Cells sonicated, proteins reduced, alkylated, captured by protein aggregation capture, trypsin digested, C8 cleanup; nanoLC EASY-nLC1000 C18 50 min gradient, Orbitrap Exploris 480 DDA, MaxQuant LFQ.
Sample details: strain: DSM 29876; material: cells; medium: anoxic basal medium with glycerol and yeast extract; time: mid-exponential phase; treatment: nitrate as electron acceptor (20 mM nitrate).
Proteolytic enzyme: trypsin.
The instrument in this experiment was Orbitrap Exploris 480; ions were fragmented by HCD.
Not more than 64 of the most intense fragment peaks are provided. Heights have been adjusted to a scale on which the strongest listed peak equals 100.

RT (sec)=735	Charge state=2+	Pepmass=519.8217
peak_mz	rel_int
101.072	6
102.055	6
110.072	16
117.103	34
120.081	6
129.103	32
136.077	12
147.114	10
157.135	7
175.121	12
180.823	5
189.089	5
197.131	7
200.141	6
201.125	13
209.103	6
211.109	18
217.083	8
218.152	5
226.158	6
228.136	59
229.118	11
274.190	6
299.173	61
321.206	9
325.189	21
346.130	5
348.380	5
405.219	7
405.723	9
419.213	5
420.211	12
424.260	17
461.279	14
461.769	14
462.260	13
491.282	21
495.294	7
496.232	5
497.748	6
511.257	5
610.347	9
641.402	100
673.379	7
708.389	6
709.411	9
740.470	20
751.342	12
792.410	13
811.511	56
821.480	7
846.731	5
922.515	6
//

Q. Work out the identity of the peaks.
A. imm Q = 101.072 | y1-H2O = 129.103 | y1 = 147.114 | int. VP = 197.131 | a2 = 200.141 | y2-NH3 = 201.125 | b2-NH3 = 211.109 | y2 = 218.152 | b2 = 228.136 | b3 = 299.173 | y6 2+ = 321.206 | int. PVQ = 325.189 | int. VPVQ = 424.260 | y9-NH3 2+ = 461.769 | b5 = 495.294 | y6 = 641.402 | y7 = 740.470 | y8 = 811.511

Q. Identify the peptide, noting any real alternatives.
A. VQAVPVQVAK (very high, 99%)

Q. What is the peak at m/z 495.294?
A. The ion observed at m/z 495.294 is b5. It represents the first 5 residues (VQAVP), charge 1+.

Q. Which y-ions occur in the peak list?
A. y1, y2, y6, y7 and y8.

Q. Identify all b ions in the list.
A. b2, b3 and b5.

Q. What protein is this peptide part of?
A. RCC1 domain-containing protein, alpha-tubulin suppressor (DEACI_2872, A0A8S0W970), residues 193 to 202.